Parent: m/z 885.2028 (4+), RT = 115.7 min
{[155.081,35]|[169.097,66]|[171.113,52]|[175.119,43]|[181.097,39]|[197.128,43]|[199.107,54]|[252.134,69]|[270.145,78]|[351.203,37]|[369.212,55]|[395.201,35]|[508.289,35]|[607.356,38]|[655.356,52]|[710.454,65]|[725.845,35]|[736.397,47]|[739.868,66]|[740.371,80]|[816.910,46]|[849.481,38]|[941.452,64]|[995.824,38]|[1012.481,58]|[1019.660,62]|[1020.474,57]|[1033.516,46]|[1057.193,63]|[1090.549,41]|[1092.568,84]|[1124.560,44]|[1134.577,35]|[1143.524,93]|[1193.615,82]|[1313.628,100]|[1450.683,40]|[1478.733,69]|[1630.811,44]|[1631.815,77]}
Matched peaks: y1 175.119 | y4 508.289 | y5 655.356 | y9 941.452 | y10 1012.481 | y11 1143.524 | y13 1313.628 | y14 1450.683 | y14++ 725.845 | y29+++ 995.824 | y30+++ 1033.516 | y31+++ 1057.193 | b2 169.097 | b3 270.145 | b4 369.212 | b3-H2O 252.134 | b4-H2O 351.203 | internal PG 155.081 | internal VA 171.113 | internal PT-H2O 181.097 | internal PV 197.128 | internal PT 199.107
Rank 1: APTVALAMNRPGEPVAAELAQHGIMAGGGDFYAVR (90%)
Formula: C155H245N45O46S2; Share of listed intensity explained: 54%; Backbone bonds with an ion: 13 of 34; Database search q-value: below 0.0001; Protein match: Aminotransferase, class V (SPO1916, Q5LS54); Location: 335-369; Species: Ruegeria pomeroyi

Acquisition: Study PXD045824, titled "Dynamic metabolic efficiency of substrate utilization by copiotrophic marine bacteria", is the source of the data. Species in the dataset: Alteromonas macleodii and Ruegeria pomeroyi DSS-3. Recorded for this sample: strain: DSS-3; material: cells; medium: acetate. Protease used: trypsin. The instrument used was Orbitrap Fusion.